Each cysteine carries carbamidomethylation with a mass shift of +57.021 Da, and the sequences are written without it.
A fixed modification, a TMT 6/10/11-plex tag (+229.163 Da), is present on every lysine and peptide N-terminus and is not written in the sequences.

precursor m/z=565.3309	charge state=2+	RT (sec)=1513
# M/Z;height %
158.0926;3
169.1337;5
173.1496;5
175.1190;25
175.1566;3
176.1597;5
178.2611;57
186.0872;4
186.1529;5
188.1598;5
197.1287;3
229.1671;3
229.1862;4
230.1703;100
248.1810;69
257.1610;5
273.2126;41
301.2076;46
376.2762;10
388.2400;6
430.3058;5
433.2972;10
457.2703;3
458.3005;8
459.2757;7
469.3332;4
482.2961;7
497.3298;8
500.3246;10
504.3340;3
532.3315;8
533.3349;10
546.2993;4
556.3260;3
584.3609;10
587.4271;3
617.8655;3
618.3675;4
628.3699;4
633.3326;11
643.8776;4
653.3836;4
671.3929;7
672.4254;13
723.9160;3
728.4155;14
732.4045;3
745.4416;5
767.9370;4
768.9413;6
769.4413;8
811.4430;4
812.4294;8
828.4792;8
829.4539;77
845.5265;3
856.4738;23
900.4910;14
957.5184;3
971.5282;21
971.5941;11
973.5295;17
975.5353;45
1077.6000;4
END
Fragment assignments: y1-NH3 (158.0926), y1 (175.1190), cleaved tag (230.1703), y2-NH3 (257.1610), a1 (273.2126), b1 (301.2076), a3 (469.3332), b3 (497.3298), y5 (546.2993), precursor-H2O(2+) (556.3260), b4 (584.3609), y6 (633.3326), b5-H2O (653.3836), b5 (671.3929), b6 (728.4155), y7 (732.4045), y8-H2O (811.4430), y8-NH3 (812.4294), a7 (828.4792), y8 (829.4539), b7 (856.4738)
Top candidate: APVSSGQVR [confident, 99%]
Mods: only the fixed ones | Chemical formula: C45[13C]4H85N14[15N]O15 | Precursor mass error: +1.6 ppm | Share of listed intensity explained: 49% | Bond coverage: 8 of 8 | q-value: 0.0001 | From protein: F-box/LRR-repeat protein 6 (Fbxl6, A0A3L7I2A5) | Location: 2-10 | Residues the ladder does not order: none

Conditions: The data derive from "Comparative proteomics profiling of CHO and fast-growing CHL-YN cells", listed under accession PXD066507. The sample was sourced from Cricetulus griseus. The sample: tmt channels: CHO-K1-IgG cells, CHL-YN-IgG cells, lung tissue (triplicates); fraction: 24. The digestion used trypsin. Spectra were recorded on Orbitrap Fusion Lumos using HCD fragmentation.